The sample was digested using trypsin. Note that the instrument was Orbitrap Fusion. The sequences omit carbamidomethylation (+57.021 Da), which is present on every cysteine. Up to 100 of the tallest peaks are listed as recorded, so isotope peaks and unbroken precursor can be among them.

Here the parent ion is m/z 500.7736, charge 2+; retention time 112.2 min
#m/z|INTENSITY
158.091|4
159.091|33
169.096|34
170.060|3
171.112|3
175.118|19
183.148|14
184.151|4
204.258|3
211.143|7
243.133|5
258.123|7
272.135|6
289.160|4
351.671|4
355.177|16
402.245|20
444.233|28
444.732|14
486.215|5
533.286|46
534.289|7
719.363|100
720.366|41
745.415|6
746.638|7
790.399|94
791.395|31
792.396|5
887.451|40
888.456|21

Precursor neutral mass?
999.533 Da [(m/z − 1.00728) × 2].

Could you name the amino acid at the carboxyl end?
Arginine, i.e. R.

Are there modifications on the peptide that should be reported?
No modification to report.

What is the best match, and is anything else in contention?
#1 IPAWMLNR (secure, 99%)

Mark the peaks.
158.09 y_1-NH3, 159.09 imm. W, 169.10 PA internal, 175.12 y_1, 183.15 a_2, 184.15 a_2 iso1, 211.14 b_2, 258.12 AW internal, 272.14 y_2-NH3, 289.16 y_2, 351.67 y_5-NH3++, 355.18 PAW internal, 402.25 y_3, 444.23 y_7++, 444.73 y_7++ iso1, 486.22 PAWM internal, 533.29 y_4, 534.29 y_4 iso1, 719.36 y_5, 720.37 y_5 iso1, 790.40 y_6, 791.40 y_6 iso1, 792.40 y_6 iso2, 887.45 y_7, 888.46 y_7 iso1